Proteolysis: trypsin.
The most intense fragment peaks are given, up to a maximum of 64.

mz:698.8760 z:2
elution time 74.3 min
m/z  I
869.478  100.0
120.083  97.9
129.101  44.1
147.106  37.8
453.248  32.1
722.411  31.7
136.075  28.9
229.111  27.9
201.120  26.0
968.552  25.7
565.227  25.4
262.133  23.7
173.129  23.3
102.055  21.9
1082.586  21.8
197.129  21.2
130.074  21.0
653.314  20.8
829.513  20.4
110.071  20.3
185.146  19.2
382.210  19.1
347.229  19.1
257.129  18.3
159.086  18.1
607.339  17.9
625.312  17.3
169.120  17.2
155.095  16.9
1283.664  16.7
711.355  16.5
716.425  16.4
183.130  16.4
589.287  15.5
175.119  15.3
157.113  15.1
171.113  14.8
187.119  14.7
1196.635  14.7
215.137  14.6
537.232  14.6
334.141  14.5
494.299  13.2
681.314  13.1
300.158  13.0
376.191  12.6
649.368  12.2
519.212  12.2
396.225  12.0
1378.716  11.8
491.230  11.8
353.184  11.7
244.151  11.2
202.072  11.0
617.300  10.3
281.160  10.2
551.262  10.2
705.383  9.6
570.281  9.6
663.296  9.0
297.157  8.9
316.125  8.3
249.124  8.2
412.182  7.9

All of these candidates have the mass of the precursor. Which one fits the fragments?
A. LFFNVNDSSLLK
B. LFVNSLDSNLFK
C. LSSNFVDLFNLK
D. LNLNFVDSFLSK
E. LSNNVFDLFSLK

It is E, LSNNVFDLFSLK. Matching the b and y ions to the spectrum gives 1 for A, 1 for B, 3 for C, 3 for D and 9 for E.

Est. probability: 99%
Assigned peaks:
  347.229 y3
  494.299 y4
  722.411 y6
  869.478 y7
  968.552 y8
  1082.586 y9
  1196.635 y10
  1283.664 y11
  201.120 b2
  129.101 y1-18
  705.383 y6-17
  297.157 b3-18
  412.182 b4-17
  173.129 a2
  316.125 internal-SNN
  120.083 Imm-F